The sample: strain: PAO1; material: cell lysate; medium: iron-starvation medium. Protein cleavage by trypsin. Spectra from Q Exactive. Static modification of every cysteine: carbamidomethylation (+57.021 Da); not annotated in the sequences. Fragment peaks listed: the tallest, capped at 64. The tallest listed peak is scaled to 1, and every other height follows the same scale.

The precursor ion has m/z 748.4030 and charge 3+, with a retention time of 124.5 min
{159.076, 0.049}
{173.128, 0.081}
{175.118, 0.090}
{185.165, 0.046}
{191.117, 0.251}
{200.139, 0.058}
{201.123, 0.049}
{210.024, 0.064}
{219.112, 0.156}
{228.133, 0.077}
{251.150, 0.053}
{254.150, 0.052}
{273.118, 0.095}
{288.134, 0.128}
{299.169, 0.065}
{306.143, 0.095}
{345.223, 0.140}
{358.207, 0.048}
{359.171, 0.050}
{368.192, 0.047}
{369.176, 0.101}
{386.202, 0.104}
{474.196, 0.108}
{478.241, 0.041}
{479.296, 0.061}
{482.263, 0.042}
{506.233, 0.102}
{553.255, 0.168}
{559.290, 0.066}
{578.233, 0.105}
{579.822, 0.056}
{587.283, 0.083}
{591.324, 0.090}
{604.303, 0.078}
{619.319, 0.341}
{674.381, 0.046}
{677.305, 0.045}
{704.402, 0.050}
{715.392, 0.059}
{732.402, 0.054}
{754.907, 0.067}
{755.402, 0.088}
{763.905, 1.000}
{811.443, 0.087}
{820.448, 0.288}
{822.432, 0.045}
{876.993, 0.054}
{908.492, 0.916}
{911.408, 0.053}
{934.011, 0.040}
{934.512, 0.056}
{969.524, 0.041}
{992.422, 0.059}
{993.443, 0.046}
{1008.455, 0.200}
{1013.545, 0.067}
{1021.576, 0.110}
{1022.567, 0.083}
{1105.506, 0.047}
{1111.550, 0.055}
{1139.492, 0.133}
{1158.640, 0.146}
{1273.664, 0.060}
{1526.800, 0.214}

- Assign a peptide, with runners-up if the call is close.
  AFSANLLPGVDHLPHTLDVAR
Confidence in the match: secure, 99%
Runners-up: none close

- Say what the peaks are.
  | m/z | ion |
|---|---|
| 159.076 | int SA |
| 175.118 | y1 |
| 191.117 | a2 |
| 200.139 | int NL-28 |
| 219.112 | b2 |
| 228.133 | int NL |
| 251.150 | int HL |
| 254.150 | int PGV |
| 273.118 | int SAN |
| 288.134 | b3-18 |
| 299.169 | int ANL |
| 306.143 | b3 |
| 345.223 | y3 |
| 359.171 | b4-18 |
| 369.176 | int PGVD |
| 386.202 | int SANL |
| 474.196 | b5-17 |
| 506.233 | int PGVDH |
| 579.822 | y10^2 |
| 587.283 | b6-17 |
| 604.303 | b6 |
| 619.319 | int PGVDHL |
| 674.381 | y6 |
| 754.907 | y14-18^2 |
| 755.402 | y14-18^2 isotope |
| 763.905 | y14^2 |
| 811.443 | y7 |
| 820.448 | y15^2 |
| 876.993 | y16^2 |
| 908.492 | y8 |
| 934.011 | y17^2 |
| 934.512 | y17^2 isotope |
| 969.524 | y18^2 |
| 1021.576 | y9 |
| 1158.640 | y10 |
| 1273.664 | y11 |
| 1526.800 | y14 |

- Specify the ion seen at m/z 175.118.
  m/z 175.118 is due to y1, that is, the last residue (R), charge 1+.